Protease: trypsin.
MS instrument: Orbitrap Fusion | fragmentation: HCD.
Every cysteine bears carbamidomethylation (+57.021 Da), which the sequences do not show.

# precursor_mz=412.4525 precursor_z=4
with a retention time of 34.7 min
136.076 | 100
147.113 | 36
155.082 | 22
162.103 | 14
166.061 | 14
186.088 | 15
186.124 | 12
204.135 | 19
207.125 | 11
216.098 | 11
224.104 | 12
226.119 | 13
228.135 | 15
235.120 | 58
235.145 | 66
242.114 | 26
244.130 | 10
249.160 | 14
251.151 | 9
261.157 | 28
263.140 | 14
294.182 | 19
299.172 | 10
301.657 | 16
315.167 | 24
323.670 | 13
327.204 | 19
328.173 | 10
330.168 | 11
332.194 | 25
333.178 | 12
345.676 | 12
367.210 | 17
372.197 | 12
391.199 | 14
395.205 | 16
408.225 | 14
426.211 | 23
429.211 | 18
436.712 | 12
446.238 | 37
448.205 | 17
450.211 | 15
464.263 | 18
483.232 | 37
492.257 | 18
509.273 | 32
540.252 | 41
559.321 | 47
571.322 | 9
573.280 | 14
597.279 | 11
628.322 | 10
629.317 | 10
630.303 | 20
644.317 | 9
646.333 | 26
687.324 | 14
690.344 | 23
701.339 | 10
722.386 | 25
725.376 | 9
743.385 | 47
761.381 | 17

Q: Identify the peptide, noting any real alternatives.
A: {"GGGRPDFAQAGGKDEGK": "99%"}

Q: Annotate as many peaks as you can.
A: 147.113 y1; 186.124 y2-H2O; 204.135 y2; 315.167 y3-H2O; 328.173 b4; 333.178 y3; 345.676 y7++; 436.712 y9-NH3++; 448.205 y4; 540.252 b6; 687.324 b7; 690.344 y7; 761.381 y8

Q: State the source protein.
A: Alanine--tRNA ligase (alaS, Q8RFJ8), residues 834 to 850.